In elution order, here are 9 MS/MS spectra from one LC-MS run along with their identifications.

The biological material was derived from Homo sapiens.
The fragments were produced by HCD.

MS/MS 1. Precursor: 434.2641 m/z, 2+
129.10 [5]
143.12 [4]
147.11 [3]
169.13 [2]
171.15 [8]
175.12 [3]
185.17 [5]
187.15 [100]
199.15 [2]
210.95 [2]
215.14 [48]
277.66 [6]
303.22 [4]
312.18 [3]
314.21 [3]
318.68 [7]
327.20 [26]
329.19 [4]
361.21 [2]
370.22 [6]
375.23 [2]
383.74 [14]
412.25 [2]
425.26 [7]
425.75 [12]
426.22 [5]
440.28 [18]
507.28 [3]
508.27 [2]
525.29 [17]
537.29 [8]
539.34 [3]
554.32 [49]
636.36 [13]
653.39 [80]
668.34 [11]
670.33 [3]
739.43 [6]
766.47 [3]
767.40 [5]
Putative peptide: TLVNHRK
Confidence: secure, 99%
Theoretical neutral mass: 866.5086 Da | Share of listed intensity explained: 82%
Ions assigned:
ion	m/z
a2	187.15
y5	653.39
y4	554.32
b2	215.14
y5 2+	327.20
y3	440.28
y6 2+	383.74
y5-NH3	636.36
precursor-NH3 2+	425.75
y4-NH3	537.29
y5-NH3 2+	318.68
precursor-H2O 2+	425.26
y4 2+	277.66
y1-H2O	129.10
y2	303.22
y6	766.47
b3	314.21
y1	147.11
int(VNHR)	507.28
y6-NH3 2+	375.23
b6 2+	361.21

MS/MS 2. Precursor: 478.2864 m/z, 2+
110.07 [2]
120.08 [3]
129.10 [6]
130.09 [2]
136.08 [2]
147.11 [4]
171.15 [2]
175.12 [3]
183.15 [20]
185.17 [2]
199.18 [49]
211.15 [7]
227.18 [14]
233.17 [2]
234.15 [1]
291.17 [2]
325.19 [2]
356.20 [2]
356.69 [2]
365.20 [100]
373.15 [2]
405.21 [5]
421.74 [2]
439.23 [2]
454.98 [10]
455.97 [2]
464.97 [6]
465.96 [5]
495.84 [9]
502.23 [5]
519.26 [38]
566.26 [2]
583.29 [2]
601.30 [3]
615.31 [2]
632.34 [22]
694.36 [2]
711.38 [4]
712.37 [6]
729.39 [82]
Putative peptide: LLPINNGSK
Confidence: secure, 99%
Theoretical neutral mass: 954.5498 Da | Share of listed intensity explained: 88%
Ions assigned:
ion	m/z
y7 2+	365.20
y7	729.39
a2	199.18
y5	519.26
y6	632.34
int(LP-CO)	183.15
b2	227.18
int(LP)	211.15
y1-H2O	129.10
y7-NH3	712.37
y5-NH3	502.23
y4	405.21
y7-H2O	711.38
y1	147.11
y7-H2O 2+	356.20
int(PIN)	325.19
y7-NH3 2+	356.69
y3	291.17
y8 2+	421.74
int(PINNGS)	583.29
y1-NH3	130.09
int(NNGS)	373.15
y6-NH3	615.31
int(PINN)	439.23
y2	234.15

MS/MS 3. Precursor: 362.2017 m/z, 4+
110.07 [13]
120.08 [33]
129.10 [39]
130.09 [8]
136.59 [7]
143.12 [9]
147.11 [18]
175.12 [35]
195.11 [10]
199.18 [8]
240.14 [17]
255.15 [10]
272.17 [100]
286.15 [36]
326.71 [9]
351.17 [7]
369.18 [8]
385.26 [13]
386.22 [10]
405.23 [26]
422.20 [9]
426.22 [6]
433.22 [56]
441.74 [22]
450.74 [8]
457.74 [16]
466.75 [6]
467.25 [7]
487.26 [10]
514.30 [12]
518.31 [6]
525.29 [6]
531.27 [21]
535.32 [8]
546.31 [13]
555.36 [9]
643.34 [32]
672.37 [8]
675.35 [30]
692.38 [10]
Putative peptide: REFLEKEELPR
Confidence: secure, 99%
Theoretical neutral mass: 1444.7674 Da | Share of listed intensity explained: 70%
Ions assigned:
ion	m/z
y2	272.17
b3	433.22
b2	286.15
y1	175.12
immonium F	120.08
y5	643.34
b5	675.35
a3	405.23
y7-H2O 2+	441.74
b8 2+	531.27
b7-H2O 2+	457.74
b4	546.31
y3	385.26
y4	514.30
y6 2+	386.22
y2-NH3	255.15
y7 2+	450.74
y2 2+	136.59
b7 2+ isotope	467.25
b7 2+	466.75
a4	518.31

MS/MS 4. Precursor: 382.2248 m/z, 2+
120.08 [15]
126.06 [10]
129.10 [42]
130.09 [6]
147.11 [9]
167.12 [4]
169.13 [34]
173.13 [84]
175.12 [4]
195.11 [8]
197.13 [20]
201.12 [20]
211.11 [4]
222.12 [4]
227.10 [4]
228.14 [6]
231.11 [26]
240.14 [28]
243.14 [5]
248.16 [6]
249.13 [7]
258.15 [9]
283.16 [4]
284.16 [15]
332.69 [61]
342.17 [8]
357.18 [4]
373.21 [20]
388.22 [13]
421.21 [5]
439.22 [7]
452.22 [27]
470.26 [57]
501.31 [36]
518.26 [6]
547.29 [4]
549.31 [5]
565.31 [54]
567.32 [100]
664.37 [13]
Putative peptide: VPPPPEK
Confidence: secure, 99%
Theoretical neutral mass: 762.4276 Da | Share of listed intensity explained: 53%
Ions assigned:
ion	m/z
y5	567.32
y6 2+	332.69
y4	470.26
y1-H2O	129.10
a2	169.13
y3	373.21
b2	197.13
y5 2+	284.16
y6	664.37
y1	147.11
y2-H2O	258.15
int(PP)	195.11
int(PPPPE)	518.26
y1-NH3	130.09
y5-H2O	549.31
int(PPPE)	421.21
int(PE)	227.10
int(PP-CO)	167.12

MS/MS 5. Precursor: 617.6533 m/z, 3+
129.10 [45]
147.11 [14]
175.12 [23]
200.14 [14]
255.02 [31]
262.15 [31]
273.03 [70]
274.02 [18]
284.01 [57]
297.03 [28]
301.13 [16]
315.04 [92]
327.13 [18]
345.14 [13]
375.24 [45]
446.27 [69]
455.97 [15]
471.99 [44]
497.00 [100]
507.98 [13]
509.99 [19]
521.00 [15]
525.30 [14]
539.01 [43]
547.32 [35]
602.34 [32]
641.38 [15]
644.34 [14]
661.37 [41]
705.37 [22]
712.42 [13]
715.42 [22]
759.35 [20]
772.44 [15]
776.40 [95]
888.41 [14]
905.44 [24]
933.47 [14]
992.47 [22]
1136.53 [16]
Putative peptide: AKSLAMLGSSEDNTALSR
Confidence: secure, 99%
Theoretical neutral mass: 1849.9204 Da | Share of listed intensity explained: 41%
Ions assigned:
ion	m/z
y7	776.40
y4	446.27
y3	375.24
y6	661.37
y5	547.32
b6	602.34
y2	262.15
y8	905.44
y1	175.12
b7	715.42
y9	992.47
y11	1136.53
b8	772.44
y6-NH3	644.34
y8-NH3	888.41
b2	200.14

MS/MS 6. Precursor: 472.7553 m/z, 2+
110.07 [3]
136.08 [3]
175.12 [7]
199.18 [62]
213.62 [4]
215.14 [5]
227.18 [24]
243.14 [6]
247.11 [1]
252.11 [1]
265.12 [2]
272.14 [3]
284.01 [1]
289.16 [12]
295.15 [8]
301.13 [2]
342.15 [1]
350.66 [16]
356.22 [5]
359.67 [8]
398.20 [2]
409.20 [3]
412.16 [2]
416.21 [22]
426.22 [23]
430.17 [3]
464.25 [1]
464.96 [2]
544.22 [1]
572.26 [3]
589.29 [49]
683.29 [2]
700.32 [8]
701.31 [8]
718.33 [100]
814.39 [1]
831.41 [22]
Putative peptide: LLEYHNR
Confidence: secure, 99%
Theoretical neutral mass: 943.4876 Da | Share of listed intensity explained: 96%
Ions assigned:
ion	m/z
y5	718.33
a2	199.18
y4	589.29
b2	227.18
y3	426.22
y6	831.41
y6 2+	416.21
y5-H2O 2+	350.66
y2	289.16
y5-H2O	700.32
y5 2+	359.67
y4 2+	295.15
y5-NH3	701.31
y1	175.12
int(LE)	243.14
b3	356.22
int(LE-CO)	215.14
y3-NH3	409.20
immonium H	110.07
y4-NH3	572.26
y2-NH3	272.14
int(EYH)	430.17
immonium Y	136.08
int(YH)	301.13
int(EYH-H2O)	412.16
y6-NH3	814.39
int(EYHN)	544.22
int(HN)	252.11

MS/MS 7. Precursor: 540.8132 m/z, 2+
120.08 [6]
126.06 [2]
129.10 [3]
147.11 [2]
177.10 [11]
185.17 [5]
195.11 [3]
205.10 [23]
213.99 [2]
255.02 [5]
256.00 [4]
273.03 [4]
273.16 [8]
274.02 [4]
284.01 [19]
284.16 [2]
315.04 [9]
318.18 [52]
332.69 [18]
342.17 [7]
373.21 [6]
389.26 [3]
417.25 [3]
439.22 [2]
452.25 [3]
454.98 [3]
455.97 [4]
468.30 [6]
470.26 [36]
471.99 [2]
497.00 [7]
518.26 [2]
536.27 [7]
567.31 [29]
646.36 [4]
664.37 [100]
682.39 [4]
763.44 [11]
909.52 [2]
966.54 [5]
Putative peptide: GFIVPPPPEK
Confidence: secure, 99%
Theoretical neutral mass: 1079.6015 Da | Share of listed intensity explained: 74%
Ions assigned:
ion	m/z
y6	664.37
b3	318.18
y4	470.26
y5	567.31
b2	205.10
y6 2+	332.69
a2	177.10
y7	763.44
y3	373.21
immonium F	120.08
y6-H2O	646.36
int(PP)	195.11
b4	417.25
a4	389.26
y4-H2O	452.25
y1-H2O	129.10
y5 2+	284.16
int(PPPPE)	518.26
y1	147.11

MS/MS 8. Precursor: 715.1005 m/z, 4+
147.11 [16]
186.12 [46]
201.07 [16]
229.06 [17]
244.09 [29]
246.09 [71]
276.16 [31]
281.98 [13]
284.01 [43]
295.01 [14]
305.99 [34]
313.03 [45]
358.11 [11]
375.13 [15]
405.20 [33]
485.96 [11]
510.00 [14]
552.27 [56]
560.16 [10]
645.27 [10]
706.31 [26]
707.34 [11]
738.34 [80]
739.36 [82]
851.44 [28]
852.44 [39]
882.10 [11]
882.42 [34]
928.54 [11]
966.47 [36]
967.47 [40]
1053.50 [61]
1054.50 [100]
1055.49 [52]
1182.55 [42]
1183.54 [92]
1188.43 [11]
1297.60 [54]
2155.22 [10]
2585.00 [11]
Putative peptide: (ac)-NKATDAVSKMTIKMNESDIWFEEK
Confidence: probable, 90%
Theoretical neutral mass: 2856.3674 Da | Share of listed intensity explained: 33%
Ions assigned:
ion	m/z
y5	738.34
y8	1053.50
y4	552.27
y9	1182.55
y7 isotope	967.47
y7	966.47
y3	405.20
y2	276.16
y6	851.44
y1	147.11
int(MNE)	375.13
b19 3+	707.34

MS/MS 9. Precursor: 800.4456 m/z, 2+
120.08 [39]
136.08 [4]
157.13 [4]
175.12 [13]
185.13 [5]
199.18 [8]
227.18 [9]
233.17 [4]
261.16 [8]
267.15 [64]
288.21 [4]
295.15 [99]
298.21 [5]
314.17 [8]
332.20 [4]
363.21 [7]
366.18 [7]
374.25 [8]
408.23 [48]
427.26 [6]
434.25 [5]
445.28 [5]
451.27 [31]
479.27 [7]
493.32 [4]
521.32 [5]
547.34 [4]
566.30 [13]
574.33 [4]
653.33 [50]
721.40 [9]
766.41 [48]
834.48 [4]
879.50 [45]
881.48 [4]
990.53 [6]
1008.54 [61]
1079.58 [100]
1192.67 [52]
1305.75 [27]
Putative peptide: FFLLAELLSDYIR
Confidence: secure, 99%
Theoretical neutral mass: 1598.8708 Da | Share of listed intensity explained: 96%
Ions assigned:
ion	m/z
y9	1079.58
b2	295.15
a2	267.15
y8	1008.54
y10	1192.67
y5	653.33
y6	766.41
b3	408.23
y7	879.50
immonium F	120.08
y3	451.27
y11	1305.75
y1	175.12
y4	566.30
int(LL)	227.18
b6	721.40
int(LL-CO)	199.18
int(FLL)	374.25
int(FL)	261.16
int(LAE)	314.17
int(LLAE)	427.26
y8-H2O	990.53
b4	521.32
int(LA)	185.13
y3-NH3	434.25
int(FLLA)	445.28
int(LLA)	298.21
immonium Y	136.08
int(FL-CO)	233.17
a4	493.32
y2	288.21
b7	834.48
int(LA-CO)	157.13